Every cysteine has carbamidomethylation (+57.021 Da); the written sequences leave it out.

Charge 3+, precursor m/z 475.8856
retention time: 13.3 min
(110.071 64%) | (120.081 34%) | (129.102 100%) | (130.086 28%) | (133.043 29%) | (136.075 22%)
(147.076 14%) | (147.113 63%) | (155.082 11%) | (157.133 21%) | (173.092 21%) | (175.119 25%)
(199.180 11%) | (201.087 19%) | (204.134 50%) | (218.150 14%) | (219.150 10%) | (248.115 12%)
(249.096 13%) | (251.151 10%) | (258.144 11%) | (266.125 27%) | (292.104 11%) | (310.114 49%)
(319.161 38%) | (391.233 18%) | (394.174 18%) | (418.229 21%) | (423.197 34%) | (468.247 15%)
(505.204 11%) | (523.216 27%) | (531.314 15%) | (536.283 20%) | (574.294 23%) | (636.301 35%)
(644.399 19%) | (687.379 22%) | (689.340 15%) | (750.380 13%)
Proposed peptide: QHPDVCGEVEQK (confidence 0.90)
Modifications: only the fixed ones
Monoisotopic mass: 1424.6354 Da
Precursor error: -0.3 ppm
Explained intensity: 36%
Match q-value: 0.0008
Residues whose order the peaks leave open: Q1-H2, P3-C6, G7-Q11
Fragment assignments:
  110.071 imm. H
  129.102 y1-H2O+
  130.086 y1-NH3+
  133.043 imm. C(cam)
  147.113 y1+
  248.115 b2-H2O+
  249.096 b2-NH3+
  258.144 y2-NH3+
  266.125 b2+
  689.340 y6+

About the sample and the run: Conditions of this sample: organism: human gut metagenome; material: feces (ex vivo cultured gut microbiota). For digestion, trypsin was used. Which instrument and fragmentation? Orbitrap Exploris 480 and HCD.